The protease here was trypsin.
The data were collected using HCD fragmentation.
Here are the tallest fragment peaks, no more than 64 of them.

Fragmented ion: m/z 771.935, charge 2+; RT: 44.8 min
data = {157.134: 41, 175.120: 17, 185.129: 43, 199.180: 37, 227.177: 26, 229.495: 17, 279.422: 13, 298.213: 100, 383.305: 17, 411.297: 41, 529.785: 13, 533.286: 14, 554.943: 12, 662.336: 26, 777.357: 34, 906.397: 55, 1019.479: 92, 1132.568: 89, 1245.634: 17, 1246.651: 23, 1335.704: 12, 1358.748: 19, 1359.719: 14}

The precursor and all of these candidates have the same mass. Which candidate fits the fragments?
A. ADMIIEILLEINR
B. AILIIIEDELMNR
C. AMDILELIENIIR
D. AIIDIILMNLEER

It's B: AILIIIEDELMNR.

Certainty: confident
Assignments:
y1 +R 175.120
y4 +LMN 533.286
y5 +E 662.336
y6 +D 777.357
y7 +E 906.397
y8 +I 1019.479
y9 +I 1132.568
y10 +I 1245.634
y11 +L 1358.748
b2 +AI 185.129
b3 +L 298.213
b4 +I 411.297
a2 157.134
a4 383.305
IL-CO internal 199.180
IL internal 227.177